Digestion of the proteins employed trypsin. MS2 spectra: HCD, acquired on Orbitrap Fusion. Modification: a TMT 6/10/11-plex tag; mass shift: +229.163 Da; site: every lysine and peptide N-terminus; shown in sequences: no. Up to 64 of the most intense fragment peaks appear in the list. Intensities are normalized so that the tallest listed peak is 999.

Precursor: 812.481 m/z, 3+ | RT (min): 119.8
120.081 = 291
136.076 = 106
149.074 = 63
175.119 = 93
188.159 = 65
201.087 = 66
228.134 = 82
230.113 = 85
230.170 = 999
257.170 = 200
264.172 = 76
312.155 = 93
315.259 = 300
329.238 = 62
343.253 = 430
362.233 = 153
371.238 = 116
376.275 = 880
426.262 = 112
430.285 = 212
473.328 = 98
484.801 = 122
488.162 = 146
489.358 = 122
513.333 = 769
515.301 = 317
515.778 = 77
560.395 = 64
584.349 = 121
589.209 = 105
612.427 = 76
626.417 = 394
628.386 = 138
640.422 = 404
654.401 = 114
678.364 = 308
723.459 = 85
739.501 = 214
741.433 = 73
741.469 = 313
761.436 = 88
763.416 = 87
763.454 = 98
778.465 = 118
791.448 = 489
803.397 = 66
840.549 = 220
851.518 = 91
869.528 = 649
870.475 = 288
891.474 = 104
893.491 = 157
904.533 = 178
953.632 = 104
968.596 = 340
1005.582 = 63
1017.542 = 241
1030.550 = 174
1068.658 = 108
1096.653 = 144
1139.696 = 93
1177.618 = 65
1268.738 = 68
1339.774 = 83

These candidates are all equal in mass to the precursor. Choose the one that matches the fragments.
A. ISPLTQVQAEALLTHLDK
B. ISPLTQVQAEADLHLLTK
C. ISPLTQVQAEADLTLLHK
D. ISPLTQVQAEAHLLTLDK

Best fit: C
Looking at matched b and y ions, we get 13 for A, 14 for B, 18 for C and 12 for D.

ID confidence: near certain, 99%
Annotated peaks:
- y1, 376.275
- y2, 513.333
- y2²⁺, 257.170
- y3, 626.417
- y4, 739.501
- y5, 840.549
- y6, 953.632
- y7, 1068.658
- y8, 1139.696
- y9, 1268.738
- y10, 1339.774
- b1, 343.253
- b2, 430.285
- b4, 640.422
- b5, 741.469
- b6, 869.528
- b7, 968.596
- b8, 1096.653
- b5-H2O, 723.459
- b6-H2O, 851.518
- a1, 315.259
- a4, 612.427
- AE internal, 201.087
- QV internal, 228.134
- TQ internal, 230.113
- tag ion, 230.170